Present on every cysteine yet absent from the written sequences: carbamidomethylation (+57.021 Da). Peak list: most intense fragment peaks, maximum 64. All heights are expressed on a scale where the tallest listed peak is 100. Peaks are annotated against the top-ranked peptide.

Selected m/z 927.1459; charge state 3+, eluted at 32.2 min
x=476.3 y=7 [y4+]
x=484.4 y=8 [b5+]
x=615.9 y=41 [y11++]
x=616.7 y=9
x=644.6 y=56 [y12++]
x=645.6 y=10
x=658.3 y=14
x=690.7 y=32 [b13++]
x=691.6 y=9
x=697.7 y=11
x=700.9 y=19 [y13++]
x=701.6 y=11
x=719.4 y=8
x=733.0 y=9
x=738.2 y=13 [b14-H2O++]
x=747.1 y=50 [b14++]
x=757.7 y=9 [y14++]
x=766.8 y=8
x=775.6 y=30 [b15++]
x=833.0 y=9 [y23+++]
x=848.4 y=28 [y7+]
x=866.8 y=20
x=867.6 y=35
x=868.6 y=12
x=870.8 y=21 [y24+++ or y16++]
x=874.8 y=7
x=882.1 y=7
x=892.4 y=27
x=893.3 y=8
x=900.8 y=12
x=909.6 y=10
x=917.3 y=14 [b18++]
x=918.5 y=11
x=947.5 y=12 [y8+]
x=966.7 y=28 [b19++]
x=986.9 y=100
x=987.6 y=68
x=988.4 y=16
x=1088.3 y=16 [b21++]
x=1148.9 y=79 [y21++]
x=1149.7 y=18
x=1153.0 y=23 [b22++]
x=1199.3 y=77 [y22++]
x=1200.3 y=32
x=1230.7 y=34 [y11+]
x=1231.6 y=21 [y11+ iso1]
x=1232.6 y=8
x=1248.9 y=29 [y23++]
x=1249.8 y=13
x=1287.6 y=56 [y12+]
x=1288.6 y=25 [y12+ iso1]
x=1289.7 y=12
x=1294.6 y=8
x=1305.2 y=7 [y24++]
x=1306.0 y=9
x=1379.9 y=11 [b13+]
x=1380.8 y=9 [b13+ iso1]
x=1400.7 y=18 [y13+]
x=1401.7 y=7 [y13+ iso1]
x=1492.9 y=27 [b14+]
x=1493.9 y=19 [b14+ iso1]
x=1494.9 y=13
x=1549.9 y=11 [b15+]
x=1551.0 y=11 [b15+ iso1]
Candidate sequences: {"GILVTPTYHGNLLIGPDAVNEESVDR": "very high"}
Mods: none
Molecular formula: C122H195N33O41
Monoisotopic mass: 2778.4188 Da
Bonds covered: 12 of 25
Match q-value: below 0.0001
Neutral mass: 2778.416 Da
Order not fixed by the main ion series: G1-I2, P6-L12, P16-A18, N20-E21, S23-R26

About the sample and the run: The sample under study is from Eubacterium limosum. The sample: strain: ATCC 8486; material: cells; medium: defined medium with 50 mM proline betaine; treatment: growth substrate proline betaine. The peptides come from proteins digested with trypsin. Data acquired on Orbitrap Fusion. MS2 resolution: low (0.5 m/z tolerance).